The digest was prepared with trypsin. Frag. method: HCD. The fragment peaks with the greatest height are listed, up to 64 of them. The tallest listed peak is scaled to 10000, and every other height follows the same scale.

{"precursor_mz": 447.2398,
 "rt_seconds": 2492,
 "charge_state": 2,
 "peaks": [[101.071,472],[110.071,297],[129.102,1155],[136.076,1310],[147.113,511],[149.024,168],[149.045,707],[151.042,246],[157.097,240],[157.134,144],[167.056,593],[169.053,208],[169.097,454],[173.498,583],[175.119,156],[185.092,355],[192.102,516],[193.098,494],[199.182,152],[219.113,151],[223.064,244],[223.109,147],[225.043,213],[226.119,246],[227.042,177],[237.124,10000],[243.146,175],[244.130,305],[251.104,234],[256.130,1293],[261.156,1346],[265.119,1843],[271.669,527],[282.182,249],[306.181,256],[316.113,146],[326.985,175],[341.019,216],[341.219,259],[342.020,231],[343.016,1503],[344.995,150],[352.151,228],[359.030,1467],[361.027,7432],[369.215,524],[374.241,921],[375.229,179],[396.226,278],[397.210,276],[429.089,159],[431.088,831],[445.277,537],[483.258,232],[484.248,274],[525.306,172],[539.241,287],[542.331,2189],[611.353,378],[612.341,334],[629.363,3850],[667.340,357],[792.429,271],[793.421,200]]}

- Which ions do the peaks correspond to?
  y(1) = 147.113, y(2) = 261.156, y(3) = 374.241, y(4) = 445.277, y(5) = 542.331, y(5)++ = 271.669, y(6) = 629.363, y(7) = 792.429, b(2) = 265.119, b(3) = 352.151, y(1)-H2O = 129.102, y(2)-H2O = 243.146, y(2)-NH3 = 244.130, y(5)-NH3 = 525.306, y(6)-H2O = 611.353, y(6)-NH3 = 612.341, y(6)-H2O++ = 306.181, a(2) = 237.124, internal-SP-CO = 157.097, internal-PA = 169.097, internal-SP = 185.092, internal-YS-CO = 223.109, internal-YS = 251.104, internal-SPA = 256.130, internal-PAL = 282.182, internal-SPAL = 369.215, internal-PALN = 396.226, Y immonium = 136.076

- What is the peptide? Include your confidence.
  TYSPALNK
Posterior probability: 99%

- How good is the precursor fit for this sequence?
  The theoretical value, m/z 447.2400, yields a relative error of -0.4 ppm.